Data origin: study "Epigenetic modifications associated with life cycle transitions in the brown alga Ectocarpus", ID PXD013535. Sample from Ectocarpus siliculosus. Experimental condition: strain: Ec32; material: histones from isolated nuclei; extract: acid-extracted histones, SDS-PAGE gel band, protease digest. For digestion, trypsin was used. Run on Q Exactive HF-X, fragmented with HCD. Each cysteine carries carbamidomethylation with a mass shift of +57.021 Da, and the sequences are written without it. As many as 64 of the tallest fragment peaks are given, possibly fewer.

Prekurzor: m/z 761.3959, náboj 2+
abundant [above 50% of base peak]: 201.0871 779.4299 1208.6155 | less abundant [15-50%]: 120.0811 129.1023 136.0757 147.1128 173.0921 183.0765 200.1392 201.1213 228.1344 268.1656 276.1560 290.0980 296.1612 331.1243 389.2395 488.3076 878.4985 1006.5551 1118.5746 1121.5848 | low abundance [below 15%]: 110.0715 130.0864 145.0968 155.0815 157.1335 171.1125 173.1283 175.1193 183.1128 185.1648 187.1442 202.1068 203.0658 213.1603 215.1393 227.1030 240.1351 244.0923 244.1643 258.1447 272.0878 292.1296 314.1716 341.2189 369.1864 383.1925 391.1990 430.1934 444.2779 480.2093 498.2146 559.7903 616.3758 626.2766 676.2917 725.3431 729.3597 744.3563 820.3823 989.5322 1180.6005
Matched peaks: 201.0871 b2, 779.4299 y6, 1208.6155 y10, 173.0921 a2, 136.0757 immonium Y, 147.1128 y1, 129.1023 y1-H2O, 389.2395 y3, 201.1213 internal-IS, 878.4985 y7, 183.0765 b2-H2O, 200.1392 internal-QV-CO, 488.3076 y4, 1121.5848 y9, 228.1344 internal-QV, 331.1243 internal-SDQ, 276.1560 y2, 296.1612 b3-H2O, 1006.5551 y8, 391.1990 internal-QVY, 258.1447 y2-H2O, 173.1283 internal-IS-CO, 130.0864 y1-NH3, 314.1716 b3, 383.1925 b4-H2O, 430.1934 internal-SDQV, 341.2189 internal-QVL, 292.1296 internal-YQ, 244.0923 internal-DQ, 183.1128 internal-IS-H2O, 185.1648 internal-VL-CO, 989.5322 y8-NH3, 213.1603 internal-VL, 626.2766 b6-H2O, 203.0658 internal-SD, 725.3431 b7-H2O, 498.2146 b5-H2O
Peptide matches:
1. EAISDQVYQVLEK (99%)
Mods: none | Share of listed intensity explained: 73% | Bonds covered: 10 of 12 | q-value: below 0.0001 | Protein: Epimerase/dehydrogenase (Esi_0125_0030, D7FJ06) | Residues: 166-178 | Organism: Ectocarpus siliculosus | Measured neutral mass: 1520.777 Da